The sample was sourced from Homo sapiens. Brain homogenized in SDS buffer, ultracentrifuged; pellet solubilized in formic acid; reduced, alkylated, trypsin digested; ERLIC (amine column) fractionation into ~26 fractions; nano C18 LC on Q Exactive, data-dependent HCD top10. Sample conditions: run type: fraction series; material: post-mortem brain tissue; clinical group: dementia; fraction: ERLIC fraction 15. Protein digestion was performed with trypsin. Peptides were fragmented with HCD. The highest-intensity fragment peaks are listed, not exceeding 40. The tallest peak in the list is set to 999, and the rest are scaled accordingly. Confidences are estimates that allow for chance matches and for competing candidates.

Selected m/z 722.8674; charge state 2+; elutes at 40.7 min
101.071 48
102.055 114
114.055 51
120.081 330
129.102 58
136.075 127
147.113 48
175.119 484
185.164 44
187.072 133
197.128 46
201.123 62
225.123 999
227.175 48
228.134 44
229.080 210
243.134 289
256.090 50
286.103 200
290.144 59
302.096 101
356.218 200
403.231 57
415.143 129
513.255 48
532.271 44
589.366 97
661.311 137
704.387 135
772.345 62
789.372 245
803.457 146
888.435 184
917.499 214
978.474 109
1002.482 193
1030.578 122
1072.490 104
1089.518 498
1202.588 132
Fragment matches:
ion	m/z
y1 +R	175.119
y2 +D	290.144
y3 +L	403.231
y4 +E	532.271
y5 +E	661.311
y6 +Q	789.372
y7 +V	888.435
y8 +N	1002.482
y9 +S	1089.518
y10 +L	1202.588
b2 +(+42.01)-TV	243.134
b3 +L	356.218
y6-NH3	772.345
y9-NH3	1072.490
b2-H2O	225.123
int LS	201.123
int VQ	228.134
immonium Q	101.071
immonium E	102.055
First choice: (+42.01)-TVLSNVQEELDR (prob. 99%)
Modified residues: acetylation on the N-terminus
Elemental formula: C60H101N17O24
Calculated mass: 1443.7205 Da
Error: -0.2 ppm
Backbone bonds with an ion: 10 of 11
Protein match: Cytoplasmic dynein 1 light intermediate chain 2 (DYNC1LI2, O43237)
Position in protein: 463-474
Measured neutral mass: 1443.720 Da
Residues the ladder does not order: T1-V2